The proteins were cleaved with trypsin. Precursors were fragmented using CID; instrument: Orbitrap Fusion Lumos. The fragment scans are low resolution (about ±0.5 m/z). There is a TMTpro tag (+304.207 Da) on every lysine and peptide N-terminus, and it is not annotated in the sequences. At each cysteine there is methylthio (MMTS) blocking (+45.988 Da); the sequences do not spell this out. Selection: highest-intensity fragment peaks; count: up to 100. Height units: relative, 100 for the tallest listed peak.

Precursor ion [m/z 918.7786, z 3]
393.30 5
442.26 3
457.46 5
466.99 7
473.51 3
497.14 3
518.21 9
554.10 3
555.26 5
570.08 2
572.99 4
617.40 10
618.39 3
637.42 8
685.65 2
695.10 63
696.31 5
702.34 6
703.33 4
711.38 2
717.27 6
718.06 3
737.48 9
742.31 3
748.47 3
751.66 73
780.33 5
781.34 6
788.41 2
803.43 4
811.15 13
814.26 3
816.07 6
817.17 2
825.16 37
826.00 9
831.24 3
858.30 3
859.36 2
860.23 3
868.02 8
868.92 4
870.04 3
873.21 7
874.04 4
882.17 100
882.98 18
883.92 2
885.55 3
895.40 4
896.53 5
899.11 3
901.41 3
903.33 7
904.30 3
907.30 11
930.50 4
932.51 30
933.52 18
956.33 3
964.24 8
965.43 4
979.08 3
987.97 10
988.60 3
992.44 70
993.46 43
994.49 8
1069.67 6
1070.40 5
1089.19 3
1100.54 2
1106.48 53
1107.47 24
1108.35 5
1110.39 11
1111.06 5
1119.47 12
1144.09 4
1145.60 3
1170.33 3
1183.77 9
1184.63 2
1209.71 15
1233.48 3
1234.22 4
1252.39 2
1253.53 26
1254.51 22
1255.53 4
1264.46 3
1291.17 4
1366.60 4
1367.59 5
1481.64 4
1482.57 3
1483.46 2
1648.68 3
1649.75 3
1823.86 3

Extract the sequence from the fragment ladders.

Neutral mass 2753.314 Da (precursor m/z 918.7786, 3+).

y ladder from the C-terminus, baseline water + proton = 19.018:
y ion 518.21: +499.19 = unidentified residues
y ion 617.40: +99.19 = V
y ion 780.33: +162.93 = Y
y ion 895.40: +115.07 = D
y ion 992.44: +97.04 = P
y ion 1106.48: +114.04 = N
y ion 1253.53: +147.05 = F
y ion 1366.60: +113.07 = L/I
y ion 1481.64: +115.04 = D
Step from the final y ion to the whole peptide (MH+): 1272.68 = unidentified residues

Take a proton (1.007) as the start and read the b series from the N-terminus:
b1 442.26: +441.25 = H with the terminal +304.21
b2 555.26: +113.00 = L/I
b3 702.34: +147.08 = F
b4 803.43: +101.09 = T
b5 932.51: +129.08 = E

Across the two ladders, b 932.51 to the complement of y 1481.64: 341.18 = unidentified residues

The steps fix HLFTE[341.18]DLFNPDYV[499.19], where a mass stands for residues that they leave open. I and L are not distinguished.

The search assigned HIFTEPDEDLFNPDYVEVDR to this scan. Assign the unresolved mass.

341.18 Da is PDE, whose residues add up to 341.122.
499.19 Da is EVDR, whose residues add up to 499.239.
The whole peptide comes to 2753.315 Da, against 2753.314 measured.

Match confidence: 0.99
What each peak is: y4 518.21, y5 617.40, y6 780.33, y7 895.40, y8 992.44, y9 1106.48, y10 1253.53, y11 1366.60, y12 1481.64, y18^2 1100.54, b1 442.26, b2 555.26, b3 702.34, b4 803.43, b5 932.51, b9^2 695.10, b10^2 751.66, b11^2 825.16, b12^2 882.17, b13^2 930.50, b14^2 987.97, b15^2 1069.67, b16^2 1119.47, b17^2 1183.77, b16-H2O^2 or b16-NH3^2 1110.39, y5 M+1 618.39, b5 M+1 933.52, y8 M+1 993.46, y9 M+1 1107.47, y10 M+1 1254.51, y12 M+1 1482.57